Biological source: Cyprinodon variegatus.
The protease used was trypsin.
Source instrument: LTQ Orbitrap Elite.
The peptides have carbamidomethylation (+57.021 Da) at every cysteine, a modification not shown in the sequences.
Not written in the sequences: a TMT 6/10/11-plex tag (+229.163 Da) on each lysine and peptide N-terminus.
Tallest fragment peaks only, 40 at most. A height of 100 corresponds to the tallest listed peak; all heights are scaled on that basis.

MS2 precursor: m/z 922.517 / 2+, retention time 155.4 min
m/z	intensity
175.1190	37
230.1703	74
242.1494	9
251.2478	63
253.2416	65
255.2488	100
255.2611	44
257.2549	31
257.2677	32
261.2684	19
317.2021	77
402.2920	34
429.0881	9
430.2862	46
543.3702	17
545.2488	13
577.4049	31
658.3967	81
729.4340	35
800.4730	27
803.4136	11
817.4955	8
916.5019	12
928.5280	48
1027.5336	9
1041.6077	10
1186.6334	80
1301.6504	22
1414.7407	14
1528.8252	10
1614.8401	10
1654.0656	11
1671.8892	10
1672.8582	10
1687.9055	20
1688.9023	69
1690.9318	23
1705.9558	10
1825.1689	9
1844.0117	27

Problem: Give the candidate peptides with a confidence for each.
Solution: SLIDAAQIAGLNCLR
ID confidence: 0.99
Runners-up: none

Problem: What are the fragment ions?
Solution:
175.1190 → y1+
803.4136 → y7+
916.5019 → y8+
1186.6334 → y11+
1301.6504 → y12+
1414.7407 → y13+
317.2021 → b1+
430.2862 → b2+
543.3702 → b3+
658.3967 → b4+
729.4340 → b5+
800.4730 → b6+
928.5280 → b7+
1041.6077 → b8+
545.2488 → y4-NH3+
1027.5336 → y9-NH3+
402.2920 → a2+
242.1494 → int QI
230.1703 → tag ion

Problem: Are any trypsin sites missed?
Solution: No missed sites.

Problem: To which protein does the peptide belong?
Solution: Heat shock protein 4b (A0A3Q2DAN5), residues 155 to 169.